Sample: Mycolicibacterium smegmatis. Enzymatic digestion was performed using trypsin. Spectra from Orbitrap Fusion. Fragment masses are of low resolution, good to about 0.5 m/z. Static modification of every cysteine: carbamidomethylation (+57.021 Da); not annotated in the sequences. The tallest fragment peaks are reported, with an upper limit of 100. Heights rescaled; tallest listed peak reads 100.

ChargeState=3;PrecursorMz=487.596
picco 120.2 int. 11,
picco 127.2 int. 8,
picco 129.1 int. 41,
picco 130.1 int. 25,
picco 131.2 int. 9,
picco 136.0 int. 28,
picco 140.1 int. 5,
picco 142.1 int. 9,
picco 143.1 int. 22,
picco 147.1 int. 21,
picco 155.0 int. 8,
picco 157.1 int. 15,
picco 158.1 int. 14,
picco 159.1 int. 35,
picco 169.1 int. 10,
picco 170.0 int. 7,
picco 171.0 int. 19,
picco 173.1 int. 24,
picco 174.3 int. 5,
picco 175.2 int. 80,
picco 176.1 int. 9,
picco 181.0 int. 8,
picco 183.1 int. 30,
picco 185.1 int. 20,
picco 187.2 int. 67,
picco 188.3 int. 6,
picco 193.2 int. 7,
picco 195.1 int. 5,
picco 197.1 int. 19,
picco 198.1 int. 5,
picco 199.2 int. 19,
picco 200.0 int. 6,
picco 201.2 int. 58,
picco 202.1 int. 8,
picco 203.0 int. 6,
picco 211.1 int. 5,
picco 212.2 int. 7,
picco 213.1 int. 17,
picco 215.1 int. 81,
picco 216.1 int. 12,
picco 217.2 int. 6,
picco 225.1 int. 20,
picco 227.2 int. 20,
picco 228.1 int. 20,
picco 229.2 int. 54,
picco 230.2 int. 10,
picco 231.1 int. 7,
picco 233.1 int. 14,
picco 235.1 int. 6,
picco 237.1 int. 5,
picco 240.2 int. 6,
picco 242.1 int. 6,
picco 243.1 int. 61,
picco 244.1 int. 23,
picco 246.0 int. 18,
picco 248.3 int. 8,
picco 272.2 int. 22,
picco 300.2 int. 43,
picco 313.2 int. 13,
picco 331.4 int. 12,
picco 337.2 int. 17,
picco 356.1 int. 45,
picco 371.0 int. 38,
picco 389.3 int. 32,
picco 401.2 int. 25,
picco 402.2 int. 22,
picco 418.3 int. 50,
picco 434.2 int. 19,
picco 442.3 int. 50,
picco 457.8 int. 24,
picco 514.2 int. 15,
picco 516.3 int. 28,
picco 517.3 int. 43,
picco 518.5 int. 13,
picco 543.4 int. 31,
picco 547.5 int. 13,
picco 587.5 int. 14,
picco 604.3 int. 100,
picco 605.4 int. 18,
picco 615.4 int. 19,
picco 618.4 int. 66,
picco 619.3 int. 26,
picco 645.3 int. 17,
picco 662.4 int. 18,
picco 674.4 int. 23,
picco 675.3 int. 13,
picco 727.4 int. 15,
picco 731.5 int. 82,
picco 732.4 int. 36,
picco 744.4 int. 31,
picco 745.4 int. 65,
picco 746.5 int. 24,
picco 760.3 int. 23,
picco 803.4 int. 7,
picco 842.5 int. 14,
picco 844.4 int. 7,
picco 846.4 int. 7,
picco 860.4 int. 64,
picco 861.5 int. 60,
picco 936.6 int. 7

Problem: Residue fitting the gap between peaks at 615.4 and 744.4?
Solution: Here the gap is 129.0, a match for glutamate (E) with its residue mass of 129.0.

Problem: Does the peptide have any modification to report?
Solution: No, none.

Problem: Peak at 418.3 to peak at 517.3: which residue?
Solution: The gap is 99.0, which matches valine (V), residue mass 99.1.

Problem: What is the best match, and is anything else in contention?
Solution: KFIPEEISVQDR (confident, 98%)

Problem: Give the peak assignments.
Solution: 120.2 imm. F, 157.1 y1-H2O, 175.2 y1, 195.1 b3++, 248.3 a2, 272.2 y2-H2O, 389.3 b3, 401.2 y3-NH3, 418.3 y3, 517.3 y4, 604.3 y5, 605.4 y5 13C, 615.4 b5, 744.4 b6, 846.4 y7

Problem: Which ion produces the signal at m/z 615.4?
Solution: The peak at m/z 615.4 comes from b5, that is, the first 5 residues (KFIPE), charge 1+.

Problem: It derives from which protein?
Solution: Cytochrome bc1 complex Rieske iron-sulfur subunit (qcrA, I7GD61), residues 153 to 164; the same sequence is also encoded elsewhere (other genes: 1).

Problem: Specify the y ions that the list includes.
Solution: y1, y3, y4, y5 and y7.

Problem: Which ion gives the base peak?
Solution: m/z 604.3 represents y5, namely the last 5 residues (SVQDR), charge 1+.